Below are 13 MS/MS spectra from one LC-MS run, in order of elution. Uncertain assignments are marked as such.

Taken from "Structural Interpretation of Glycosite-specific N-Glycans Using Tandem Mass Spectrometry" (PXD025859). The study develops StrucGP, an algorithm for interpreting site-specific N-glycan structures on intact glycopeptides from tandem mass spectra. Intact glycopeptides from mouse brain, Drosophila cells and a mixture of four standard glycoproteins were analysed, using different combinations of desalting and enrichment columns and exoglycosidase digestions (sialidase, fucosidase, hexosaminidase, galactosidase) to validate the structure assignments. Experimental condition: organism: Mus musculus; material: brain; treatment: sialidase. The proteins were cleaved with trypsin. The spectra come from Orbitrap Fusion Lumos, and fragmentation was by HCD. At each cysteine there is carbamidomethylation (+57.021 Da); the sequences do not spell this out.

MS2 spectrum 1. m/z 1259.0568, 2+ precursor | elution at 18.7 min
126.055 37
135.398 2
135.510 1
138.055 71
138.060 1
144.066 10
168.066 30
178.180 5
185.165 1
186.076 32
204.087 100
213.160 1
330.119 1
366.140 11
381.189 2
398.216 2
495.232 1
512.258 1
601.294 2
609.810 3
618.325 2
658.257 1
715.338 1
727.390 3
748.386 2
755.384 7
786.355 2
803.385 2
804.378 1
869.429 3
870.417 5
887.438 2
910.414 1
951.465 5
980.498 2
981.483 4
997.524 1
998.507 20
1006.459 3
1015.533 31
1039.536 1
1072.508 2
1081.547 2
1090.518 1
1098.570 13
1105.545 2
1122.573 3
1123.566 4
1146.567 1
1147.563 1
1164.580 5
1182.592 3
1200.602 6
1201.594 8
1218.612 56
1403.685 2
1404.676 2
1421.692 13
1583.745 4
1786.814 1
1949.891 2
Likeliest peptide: VIYQNHNK carrying about 1502 Da of N-glycan of unsettled composition (prob. 90%)
Labelled peaks: 398.22 = y3+; 512.26 = y4+; 803.39 = y6+; 213.16 = b2+; 618.33 = b5+; 755.38 = b6+; 869.43 = b7+; 381.19 = y3-NH3+; 495.23 = y4-NH3+; 786.36 = y6-NH3+; 601.29 = b5-NH3+; 185.17 = a2+; 727.39 = a6+; 138.06 = HexNAc fragment; 144.07 = HexNAc fragment; 168.07 = HexNAc-2H2O; 186.08 = HexNAc-H2O; 204.09 = HexNAc; 366.14 = HexHexNAc; 609.81 = Y1++; 1015.53 = Y0+; 1218.61 = Y1+; 1421.69 = Y2+; 1583.75 = Y3+

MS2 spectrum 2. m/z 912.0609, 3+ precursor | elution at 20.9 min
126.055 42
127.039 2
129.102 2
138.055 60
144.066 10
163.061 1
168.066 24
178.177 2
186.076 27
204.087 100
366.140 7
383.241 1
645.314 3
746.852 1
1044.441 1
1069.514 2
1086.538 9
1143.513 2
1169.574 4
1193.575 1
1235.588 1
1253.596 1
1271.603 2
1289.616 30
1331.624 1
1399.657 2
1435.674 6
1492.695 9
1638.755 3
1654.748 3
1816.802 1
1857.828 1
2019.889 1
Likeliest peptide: no reliable match

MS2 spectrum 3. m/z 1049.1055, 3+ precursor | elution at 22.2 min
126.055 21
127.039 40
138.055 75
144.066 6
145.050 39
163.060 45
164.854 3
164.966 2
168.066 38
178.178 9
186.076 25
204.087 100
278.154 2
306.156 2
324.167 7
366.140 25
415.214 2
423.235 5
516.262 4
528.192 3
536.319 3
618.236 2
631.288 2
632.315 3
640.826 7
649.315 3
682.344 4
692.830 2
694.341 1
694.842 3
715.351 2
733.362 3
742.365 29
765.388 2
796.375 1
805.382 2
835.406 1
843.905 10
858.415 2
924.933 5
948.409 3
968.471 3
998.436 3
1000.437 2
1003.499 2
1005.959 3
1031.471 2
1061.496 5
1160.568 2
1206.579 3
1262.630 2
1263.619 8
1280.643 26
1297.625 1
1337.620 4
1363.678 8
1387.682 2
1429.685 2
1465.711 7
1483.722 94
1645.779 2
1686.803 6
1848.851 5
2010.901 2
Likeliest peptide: VSHVLNDTHMK plus an N-glycan near 1865 Da; its composition is open (prob. 90%)
Labelled peaks: 278.15 = y2+; 415.21 = y3+; 516.26 = y4+; 631.29 = y5+; 858.42 = y7+; 324.17 = b3+; 423.24 = b4+; 536.32 = b5+; 765.39 = b7+; 1003.50 = b9+; 306.16 = b3-H2O+; 138.06 = HexNAc fragment; 144.07 = HexNAc fragment; 168.07 = HexNAc-2H2O; 186.08 = HexNAc-H2O; 204.09 = HexNAc; 366.14 = HexHexNAc; 528.19 = Hex2HexNAc; 640.83 = Y0++; 742.37 = Y1++; 843.91 = Y2++; 924.93 = Y3++; 1005.96 = Y4++; 1280.64 = Y0+; 1483.72 = Y1+; 1686.80 = Y2+; 1848.85 = Y3+; 2010.90 = Y4+

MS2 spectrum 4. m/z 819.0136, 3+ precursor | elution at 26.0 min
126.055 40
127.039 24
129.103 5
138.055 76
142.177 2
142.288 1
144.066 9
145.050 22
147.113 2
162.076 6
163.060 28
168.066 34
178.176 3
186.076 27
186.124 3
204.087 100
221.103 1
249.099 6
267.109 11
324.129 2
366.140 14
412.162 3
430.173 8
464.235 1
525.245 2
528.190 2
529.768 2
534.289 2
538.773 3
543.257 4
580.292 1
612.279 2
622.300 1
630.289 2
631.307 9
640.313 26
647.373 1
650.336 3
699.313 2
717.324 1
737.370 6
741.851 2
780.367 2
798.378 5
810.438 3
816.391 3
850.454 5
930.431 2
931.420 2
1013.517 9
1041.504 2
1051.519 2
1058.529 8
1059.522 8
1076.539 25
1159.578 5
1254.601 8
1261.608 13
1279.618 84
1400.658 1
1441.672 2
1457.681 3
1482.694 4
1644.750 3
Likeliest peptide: EHYLSSVN[+1378.4757]K (prob. 90%)
Bonds covered: 7 of 8
Residues whose order the peaks leave open: E1-H2
Labelled peaks: 147.11 = y1+; 534.29 = y5+; 647.37 = y6+; 810.44 = y7+; 267.11 = b2+; 430.17 = b3+; 543.26 = b4+; 630.29 = b5+; 717.32 = b6+; 816.39 = b7+; 930.43 = b8+; 129.10 = y1-H2O+; 249.10 = b2-H2O+; 412.16 = b3-H2O+; 525.25 = b4-H2O+; 612.28 = b5-H2O+; 699.31 = b6-H2O+; 798.38 = b7-H2O+; 138.06 = HexNAc fragment; 144.07 = HexNAc fragment; 168.07 = HexNAc-2H2O; 186.08 = HexNAc-H2O; 204.09 = HexNAc; 366.14 = HexHexNAc; 528.19 = Hex2HexNAc; 538.77 = Y0++; 640.31 = Y1++; 741.85 = Y2++; 1076.54 = Y0+; 1279.62 = Y1+; 1482.69 = Y2+; 1644.75 = Y3+

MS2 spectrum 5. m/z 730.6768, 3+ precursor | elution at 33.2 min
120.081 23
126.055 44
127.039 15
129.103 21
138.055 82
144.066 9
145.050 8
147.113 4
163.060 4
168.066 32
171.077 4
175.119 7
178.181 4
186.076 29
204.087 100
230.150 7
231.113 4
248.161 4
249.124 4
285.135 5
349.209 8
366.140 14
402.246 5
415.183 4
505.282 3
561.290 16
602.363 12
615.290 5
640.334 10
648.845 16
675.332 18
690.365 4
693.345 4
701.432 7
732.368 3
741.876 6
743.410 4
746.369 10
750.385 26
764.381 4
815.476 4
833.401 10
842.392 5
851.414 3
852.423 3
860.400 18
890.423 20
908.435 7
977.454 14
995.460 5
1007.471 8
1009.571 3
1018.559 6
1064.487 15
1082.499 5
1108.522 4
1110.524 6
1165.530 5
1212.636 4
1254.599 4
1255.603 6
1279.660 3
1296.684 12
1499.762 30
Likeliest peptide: WTGHN[+892.3172]VTVVQR via the M+1 peak (prob. 90%)
Bonds covered: 6 of 10
Residues whose order the peaks leave open: W1-T2, G3-H4, T7-V8, V9-Q10
Labelled peaks: 175.12 = y1+; 402.25 = y3+; 602.36 = y5+; 701.43 = y6+; 815.48 = y7+; 505.28 = y9++; 138.06 = HexNAc fragment; 144.07 = HexNAc fragment; 168.07 = HexNAc-2H2O; 186.08 = HexNAc-H2O; 204.09 = HexNAc; 366.14 = HexHexNAc; 648.85 = Y0++; 750.39 = Y1++; 1296.68 = Y0+; 1499.76 = Y1+

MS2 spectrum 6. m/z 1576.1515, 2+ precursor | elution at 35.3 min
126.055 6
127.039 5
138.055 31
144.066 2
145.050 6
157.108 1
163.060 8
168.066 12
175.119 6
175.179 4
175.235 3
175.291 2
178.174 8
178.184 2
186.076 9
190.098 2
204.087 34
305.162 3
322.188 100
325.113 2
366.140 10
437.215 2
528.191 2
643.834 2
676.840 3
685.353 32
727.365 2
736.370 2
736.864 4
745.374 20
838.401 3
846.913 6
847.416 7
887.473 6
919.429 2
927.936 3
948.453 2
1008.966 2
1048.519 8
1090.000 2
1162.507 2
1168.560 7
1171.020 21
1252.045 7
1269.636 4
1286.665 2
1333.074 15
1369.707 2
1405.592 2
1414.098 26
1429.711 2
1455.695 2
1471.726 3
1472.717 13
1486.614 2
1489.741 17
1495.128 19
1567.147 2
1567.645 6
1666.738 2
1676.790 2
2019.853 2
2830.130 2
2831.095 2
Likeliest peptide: RN[+1864.6342]ESHLIDFR (prob. 90%)
Bonds covered: 4 of 9
Residues whose order the peaks leave open: R1-E3, S4-I7
Labelled peaks: 175.12 = y1+; 322.19 = y2+; 437.22 = y3+; 887.47 = y7+; 157.11 = y1-H2O+; 305.16 = y2-NH3+; 948.45 = b8-NH3+; 138.06 = HexNAc fragment; 144.07 = HexNAc fragment; 168.07 = HexNAc-2H2O; 186.08 = HexNAc-H2O; 204.09 = HexNAc; 366.14 = HexHexNAc; 528.19 = Hex2HexNAc; 643.83 = Y0++; 745.37 = Y1++; 846.91 = Y2++; 927.94 = Y3++; 1008.97 = Y4++; 1090.00 = Y5++; 1286.67 = Y0+; 1489.74 = Y1+; 847.42 = Y2++ isotope

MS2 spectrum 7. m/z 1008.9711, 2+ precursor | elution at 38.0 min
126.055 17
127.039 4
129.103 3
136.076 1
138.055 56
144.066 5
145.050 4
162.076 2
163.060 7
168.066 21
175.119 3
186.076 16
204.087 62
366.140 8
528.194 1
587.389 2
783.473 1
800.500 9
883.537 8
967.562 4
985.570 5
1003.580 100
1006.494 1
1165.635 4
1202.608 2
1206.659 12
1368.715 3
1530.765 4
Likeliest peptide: N[+1216.4229]VTVVLR (prob. 90%)
Bonds covered: 2 of 6
Protein: Lysosome-associated membrane glycoprotein 1 (Lamp1, P11438)
Residues whose order the peaks leave open: N1-V2, T3-L6
Labelled peaks: 175.12 = y1+; 587.39 = y5+; 138.06 = HexNAc fragment; 144.07 = HexNAc fragment; 168.07 = HexNAc-2H2O; 186.08 = HexNAc-H2O; 204.09 = HexNAc; 366.14 = HexHexNAc; 528.19 = Hex2HexNAc; 800.50 = Y0+; 1003.58 = Y1+; 1206.66 = Y2+; 1368.72 = Y3+; 1530.77 = Y4+

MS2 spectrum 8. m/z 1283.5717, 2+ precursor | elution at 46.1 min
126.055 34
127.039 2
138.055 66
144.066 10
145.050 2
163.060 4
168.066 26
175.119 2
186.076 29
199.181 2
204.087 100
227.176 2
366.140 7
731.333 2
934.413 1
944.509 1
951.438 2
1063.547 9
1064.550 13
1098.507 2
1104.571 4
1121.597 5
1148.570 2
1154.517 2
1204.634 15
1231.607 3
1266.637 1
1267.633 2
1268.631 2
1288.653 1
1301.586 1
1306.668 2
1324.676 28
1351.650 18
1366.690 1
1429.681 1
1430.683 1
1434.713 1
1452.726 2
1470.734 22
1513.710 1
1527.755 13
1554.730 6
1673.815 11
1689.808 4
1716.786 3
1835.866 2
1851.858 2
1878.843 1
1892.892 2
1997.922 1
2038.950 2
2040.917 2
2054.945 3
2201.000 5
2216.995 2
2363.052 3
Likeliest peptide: LLFPTN[+1444.5339]SSSR (prob. 90%)
Bonds covered: 2 of 9
Residues whose order the peaks leave open: F3-S9
Labelled peaks: 175.12 = y1+; 227.18 = b2+; 731.33 = y7-NH3+; 199.18 = a2+; 138.06 = HexNAc fragment; 144.07 = HexNAc fragment; 168.07 = HexNAc-2H2O; 186.08 = HexNAc-H2O; 204.09 = HexNAc; 366.14 = HexHexNAc; 1121.60 = Y0+; 1324.68 = Y1+; 1470.73 = Y1+Fuc+; 1527.76 = Y2+; 1673.82 = Y2+Fuc+; 1689.81 = Y3+; 1851.86 = Y4+

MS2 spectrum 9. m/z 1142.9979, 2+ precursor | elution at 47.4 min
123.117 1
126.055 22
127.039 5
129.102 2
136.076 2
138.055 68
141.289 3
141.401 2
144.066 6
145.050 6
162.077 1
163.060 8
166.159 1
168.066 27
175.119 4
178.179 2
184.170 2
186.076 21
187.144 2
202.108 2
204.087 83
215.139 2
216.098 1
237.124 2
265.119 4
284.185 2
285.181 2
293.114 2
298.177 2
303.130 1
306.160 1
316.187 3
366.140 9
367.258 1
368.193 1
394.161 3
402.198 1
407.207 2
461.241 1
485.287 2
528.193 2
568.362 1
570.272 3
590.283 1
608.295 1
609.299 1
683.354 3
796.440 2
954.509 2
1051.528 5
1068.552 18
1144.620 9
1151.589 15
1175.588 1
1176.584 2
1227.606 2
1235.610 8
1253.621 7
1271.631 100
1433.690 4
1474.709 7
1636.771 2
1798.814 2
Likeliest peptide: N[+1216.4229]GTILYTMR (prob. 90%)
Bonds covered: 7 of 8
Residues whose order the peaks leave open: G2-T3
Labelled peaks: 175.12 = y1+; 306.16 = y2+; 407.21 = y3+; 570.27 = y4+; 683.35 = y5+; 796.44 = y6+; 954.51 = y8+; 368.19 = b4-H2O+; 138.06 = HexNAc fragment; 144.07 = HexNAc fragment; 168.07 = HexNAc-2H2O; 186.08 = HexNAc-H2O; 204.09 = HexNAc; 366.14 = HexHexNAc; 528.19 = Hex2HexNAc; 1068.55 = Y0+; 1271.63 = Y1+; 1474.71 = Y2+; 1636.77 = Y3+; 1798.81 = Y4+; 187.14 = int. TI-CO; 215.14 = int. TI; 237.12 = int. YT-CO; 265.12 = int. YT; 136.08 = imm. Y

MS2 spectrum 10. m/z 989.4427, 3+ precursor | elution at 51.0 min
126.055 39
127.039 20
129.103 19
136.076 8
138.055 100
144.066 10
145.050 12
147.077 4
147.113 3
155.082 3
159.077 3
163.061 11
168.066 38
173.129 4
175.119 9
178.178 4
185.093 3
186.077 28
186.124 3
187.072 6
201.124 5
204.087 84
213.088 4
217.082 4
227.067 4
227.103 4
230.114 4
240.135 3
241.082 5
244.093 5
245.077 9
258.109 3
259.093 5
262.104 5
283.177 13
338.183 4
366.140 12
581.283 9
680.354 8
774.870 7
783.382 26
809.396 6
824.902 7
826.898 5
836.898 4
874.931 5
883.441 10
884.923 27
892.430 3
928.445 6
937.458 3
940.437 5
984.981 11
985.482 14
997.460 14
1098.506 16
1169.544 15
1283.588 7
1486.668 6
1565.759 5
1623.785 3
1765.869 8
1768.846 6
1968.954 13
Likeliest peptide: ISPGKNATGMEVGWYR with an N-glycan of about 1200 Da, composition not settled (prob. 90%)
Labelled peaks: 175.12 = y1+; 338.18 = y2+; 581.28 = y4+; 680.35 = y5+; 809.40 = y6+; 940.44 = y7+; 997.46 = y8+; 1098.51 = y9+; 1169.54 = y10+; 1283.59 = y11+; 1565.76 = y14+; 783.38 = y14++; 826.90 = y15++; 201.12 = b2+; 774.87 = y14-NH3++; 173.13 = a2+; 138.06 = HexNAc fragment; 144.07 = HexNAc fragment; 168.07 = HexNAc-2H2O; 186.08 = HexNAc-H2O; 204.09 = HexNAc; 366.14 = HexHexNAc; 883.44 = Y0++; 984.98 = Y1++; 1765.87 = Y0+; 1968.95 = Y1+; 155.08 = int. PG; 159.08 = int. TG; 185.09 = int. SP; 186.12 = int. GK; 230.11 = int. ATG; 283.18 = int. PGK; 136.08 = imm. Y; 985.48 = Y1++ isotope

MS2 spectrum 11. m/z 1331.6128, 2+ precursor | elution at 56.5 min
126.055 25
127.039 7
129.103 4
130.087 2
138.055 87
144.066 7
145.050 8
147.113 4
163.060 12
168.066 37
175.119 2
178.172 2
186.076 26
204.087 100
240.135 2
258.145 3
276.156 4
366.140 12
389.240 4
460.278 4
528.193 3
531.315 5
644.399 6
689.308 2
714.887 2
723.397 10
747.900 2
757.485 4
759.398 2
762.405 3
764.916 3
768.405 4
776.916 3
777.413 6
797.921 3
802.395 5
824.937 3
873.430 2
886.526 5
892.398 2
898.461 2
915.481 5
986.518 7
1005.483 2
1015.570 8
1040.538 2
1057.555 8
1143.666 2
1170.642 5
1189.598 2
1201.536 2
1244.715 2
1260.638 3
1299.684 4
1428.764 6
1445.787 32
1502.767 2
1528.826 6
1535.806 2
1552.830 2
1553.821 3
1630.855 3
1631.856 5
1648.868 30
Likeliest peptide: N[+1216.4229]STKEEILAALEK (prob. 90%)
Bonds covered: 11 of 12
Protein: Prosaposin (Psap, Q61207)
Residues whose order the peaks leave open: N1-S2
Labelled peaks: 147.11 = y1+; 276.16 = y2+; 389.24 = y3+; 460.28 = y4+; 531.32 = y5+; 644.40 = y6+; 757.49 = y7+; 886.53 = y8+; 1015.57 = y9+; 1143.67 = y10+; 1244.72 = y11+; 689.31 = b6+; 802.40 = b7+; 915.48 = b8+; 986.52 = b9+; 1057.56 = b10+; 1170.64 = b11+; 1299.68 = b12+; 129.10 = y1-H2O+; 130.09 = y1-NH3+; 258.15 = y2-H2O+; 898.46 = b8-NH3+; 1040.54 = b10-NH3+; 138.06 = HexNAc fragment; 144.07 = HexNAc fragment; 168.07 = HexNAc-2H2O; 186.08 = HexNAc-H2O; 204.09 = HexNAc; 366.14 = HexHexNAc; 528.19 = Hex2HexNAc; 723.40 = Y0++; 824.94 = Y1++; 1445.79 = Y0+; 1648.87 = Y1+

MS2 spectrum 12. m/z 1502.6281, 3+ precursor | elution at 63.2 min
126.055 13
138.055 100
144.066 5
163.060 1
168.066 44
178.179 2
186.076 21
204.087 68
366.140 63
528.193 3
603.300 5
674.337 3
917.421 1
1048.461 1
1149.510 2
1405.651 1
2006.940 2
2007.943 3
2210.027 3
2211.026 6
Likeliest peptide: AVISMLNETMNEAPEETK plus an N-glycan near 2499 Da; its composition is open (prob. 90%)
Labelled peaks: 603.30 = y5+; 674.34 = y6+; 917.42 = y8+; 1048.46 = y9+; 1149.51 = y10+; 138.06 = HexNAc fragment; 144.07 = HexNAc fragment; 168.07 = HexNAc-2H2O; 186.08 = HexNAc-H2O; 204.09 = HexNAc; 366.14 = HexHexNAc; 528.19 = Hex2HexNAc; 2006.94 = Y0+; 2210.03 = Y1+; 2007.94 = Y0+ isotope; 2211.03 = Y1+ isotope

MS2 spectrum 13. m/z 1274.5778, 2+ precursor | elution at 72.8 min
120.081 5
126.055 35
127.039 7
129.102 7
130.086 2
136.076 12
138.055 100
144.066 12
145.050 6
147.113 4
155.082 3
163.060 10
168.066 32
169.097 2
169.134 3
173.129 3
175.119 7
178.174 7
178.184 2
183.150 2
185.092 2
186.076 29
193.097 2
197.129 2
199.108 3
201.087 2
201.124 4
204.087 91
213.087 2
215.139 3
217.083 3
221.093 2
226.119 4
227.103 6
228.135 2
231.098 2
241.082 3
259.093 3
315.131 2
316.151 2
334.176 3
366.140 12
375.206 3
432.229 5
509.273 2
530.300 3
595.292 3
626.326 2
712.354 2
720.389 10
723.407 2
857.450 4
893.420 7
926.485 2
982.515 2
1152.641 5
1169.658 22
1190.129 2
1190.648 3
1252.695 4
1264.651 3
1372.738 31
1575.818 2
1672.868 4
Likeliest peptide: GYLLTLN[+1378.4757]FTK (prob. 90%)
Bonds covered: 5 of 9
Protein: Lysosome-associated membrane glycoprotein 1 (Lamp1, P11438)
Residues whose order the peaks leave open: G1-Y2, T5-L6, N7-T9
Labelled peaks: 147.11 = y1+; 509.27 = y4+; 723.41 = y6+; 221.09 = b2+; 334.18 = b3+; 129.10 = y1-H2O+; 130.09 = y1-NH3+; 530.30 = b5-H2O+; 193.10 = a2+; 138.06 = HexNAc fragment; 144.07 = HexNAc fragment; 168.07 = HexNAc-2H2O; 186.08 = HexNAc-H2O; 204.09 = HexNAc; 366.14 = HexHexNAc; 1169.66 = Y0+; 1372.74 = Y1+; 1575.82 = Y2+; 197.13 = int. LT-H2O; 215.14 = int. LT; 228.14 = int. LN; 375.21 = int. LNF; 120.08 = imm. F; 136.08 = imm. Y